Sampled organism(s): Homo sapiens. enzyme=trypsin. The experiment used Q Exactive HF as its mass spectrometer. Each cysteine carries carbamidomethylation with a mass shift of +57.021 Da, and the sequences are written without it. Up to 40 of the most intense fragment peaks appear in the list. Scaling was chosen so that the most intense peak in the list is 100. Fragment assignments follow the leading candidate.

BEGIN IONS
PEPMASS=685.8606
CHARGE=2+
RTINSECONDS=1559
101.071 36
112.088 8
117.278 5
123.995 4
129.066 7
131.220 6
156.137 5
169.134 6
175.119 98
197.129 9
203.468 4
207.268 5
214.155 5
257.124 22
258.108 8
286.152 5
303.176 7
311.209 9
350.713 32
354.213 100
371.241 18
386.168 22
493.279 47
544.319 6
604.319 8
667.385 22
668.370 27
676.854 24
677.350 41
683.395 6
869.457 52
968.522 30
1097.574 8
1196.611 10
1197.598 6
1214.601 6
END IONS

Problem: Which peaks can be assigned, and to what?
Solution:
175.119: y1 +R
303.176: y2 +Q
544.319: y4 +LQ
493.279: y8 2+
129.066: b2 +GA
257.124: b3 +Q
386.168: b4 +E
1196.611: b11
286.152: y2-NH3
683.395: y5-NH3
869.457: y7-NH3
968.522: y8-NH3
1097.574: y9-NH3
101.071: a2
676.854: precursor-H2O 2+
677.350: precursor-NH3 2+
258.108: QE internal
112.088: imm R-NH3

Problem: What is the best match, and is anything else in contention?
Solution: GAQEVGERLQQR (firm, 99%)

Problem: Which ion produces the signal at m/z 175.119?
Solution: m/z 175.119, ion y1, the last residue (R), charge 1+.

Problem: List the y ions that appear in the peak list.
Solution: y1, y2, y4 and y8.